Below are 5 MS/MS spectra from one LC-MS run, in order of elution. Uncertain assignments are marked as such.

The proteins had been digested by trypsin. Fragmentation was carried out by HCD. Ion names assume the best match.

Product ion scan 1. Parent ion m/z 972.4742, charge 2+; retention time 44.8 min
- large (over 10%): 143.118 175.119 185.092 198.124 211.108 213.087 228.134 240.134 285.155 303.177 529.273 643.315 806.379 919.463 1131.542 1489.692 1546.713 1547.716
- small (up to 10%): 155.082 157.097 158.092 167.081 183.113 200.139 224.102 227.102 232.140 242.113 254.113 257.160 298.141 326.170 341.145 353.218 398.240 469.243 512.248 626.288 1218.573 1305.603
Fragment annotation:
175.12 → y1 +R
232.14 → y2 +G
303.18 → y3 +A
529.27 → y5 +PE
643.32 → y6 +N
806.38 → y7 +Y
919.46 → y8 +I
1131.54 → y10 +PD
1218.57 → y11 +S
1305.60 → y12 +S
1489.69 → y14 +PS
1546.71 → y15 +G
285.16 → b2 +(+57.02)-LN
398.24 → b3 +I
158.09 → y1-17
512.25 → y5-17
626.29 → y6-17
143.12 → a1
257.16 → a2
155.08 → int(GP)
157.10 → int(PS-28)
167.08 → int(PS-18)
185.09 → int(PS)
200.14 → int(NI-28)
213.09 → int(PD)
224.10 → int(GPS-18)
227.10 → int(PE)
228.13 → int(NI)
242.11 → int(GPS)
298.14 → int(PEA)
326.17 → int(PDI)
341.15 → int(NPE)
1547.72 → y15 iso1
Plausible peptides:
1. (+57.02)-LNIGPSSSPDIYNPEAGR, 0.65

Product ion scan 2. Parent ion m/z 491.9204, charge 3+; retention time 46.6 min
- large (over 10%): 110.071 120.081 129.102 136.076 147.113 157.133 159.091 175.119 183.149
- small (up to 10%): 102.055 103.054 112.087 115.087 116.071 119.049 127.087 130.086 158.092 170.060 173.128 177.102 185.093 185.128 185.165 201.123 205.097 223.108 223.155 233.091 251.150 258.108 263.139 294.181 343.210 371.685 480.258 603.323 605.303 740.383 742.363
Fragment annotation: no ion series assigned
Plausible peptides: no confident match

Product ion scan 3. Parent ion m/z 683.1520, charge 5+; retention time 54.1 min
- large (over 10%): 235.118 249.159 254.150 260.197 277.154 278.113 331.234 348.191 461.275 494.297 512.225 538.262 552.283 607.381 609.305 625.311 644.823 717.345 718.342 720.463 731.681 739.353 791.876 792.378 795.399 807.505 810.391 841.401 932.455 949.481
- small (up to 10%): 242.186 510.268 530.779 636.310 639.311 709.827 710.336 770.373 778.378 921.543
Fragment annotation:
260.20 → y2 +LK
331.23 → y3 +A
494.30 → y4 +Y
607.38 → y5 +I
720.46 → y6 +I
921.54 → y8 +NS
461.28 → y8^2
538.26 → b5
795.40 → b8 +GSL
932.46 → b9 +H
552.28 → b10^2 +K(+43.01)
609.31 → b11^2 +N
644.82 → b12^2 +A
718.34 → b13^2 +M(+15.99)
791.88 → b14^2 +F
841.40 → b15^2 +V
639.31 → b17^3 +PH
731.68 → b19^3 +YN
242.19 → y2-18
254.15 → b3-18
636.31 → b12-17^2
709.83 → b13-17^2
510.27 → a5
235.12 → int(PH)
249.16 → int(IY-28)
277.15 → int(IY)
278.11 → int(YN)
348.19 → int(IYA)
512.23 → int(PHYN)
625.31 → int(PHYNL)
739.35 → int(PHYNLN)
792.38 → b14^2 iso1
Plausible peptides:
1. LSAEHGSLHK(+43.01)NAM(+15.99)FVPHYNLNANSIIYALK, 0.90

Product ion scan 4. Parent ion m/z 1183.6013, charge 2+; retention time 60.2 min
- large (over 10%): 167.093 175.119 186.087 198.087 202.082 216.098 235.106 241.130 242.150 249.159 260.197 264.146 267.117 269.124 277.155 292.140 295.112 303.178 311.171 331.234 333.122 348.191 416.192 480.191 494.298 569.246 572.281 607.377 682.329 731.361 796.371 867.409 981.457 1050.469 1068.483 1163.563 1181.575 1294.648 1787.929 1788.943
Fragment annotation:
260.20 → y2 +LK
331.23 → y3 +A
494.30 → y4 +Y
607.38 → y5 +I
1787.93 → y15
186.09 → b2 +NA
333.12 → b3 +M(+15.99)
480.19 → b4 +F
269.12 → b3-64
416.19 → b4-64
348.19 → int(IYA)
569.25 → int(PH(+57.02)YN)
682.33 → int(PH(+57.02)YNL)
796.37 → int(PH(+57.02)YNLN)
1788.94 → y15 iso1
Plausible peptides:
1. NAM(+15.99)FVPH(+57.02)YNLNANSIIYALK, 0.15
2. NAM(+15.99)FVPH(+57.02)YNLNANSILYALK, 0.15
Mass alone cannot separate the I and L versions.

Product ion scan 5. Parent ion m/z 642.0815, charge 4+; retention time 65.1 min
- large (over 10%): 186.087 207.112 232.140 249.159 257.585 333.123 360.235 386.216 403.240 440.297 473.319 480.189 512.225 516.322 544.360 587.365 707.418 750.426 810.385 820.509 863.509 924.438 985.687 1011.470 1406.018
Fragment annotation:
232.14 → y2 +GR
403.24 → y3 +K(+43.01)
516.32 → y4 +L
587.37 → y5 +A
750.43 → y6 +Y
863.51 → y7 +I
186.09 → b2 +NA
333.12 → b3 +M(+15.99)
480.19 → b4 +F
386.22 → y3-17
512.23 → int(PHYN)
Plausible peptides:
1. NAM(+15.99)FVPHYNLNANSIIYALK(+43.01)GR, 0.20
2. NAM(+15.99)FVPHYNLNANSILYALK(+43.01)GR, 0.20
Mass alone cannot separate the I and L versions.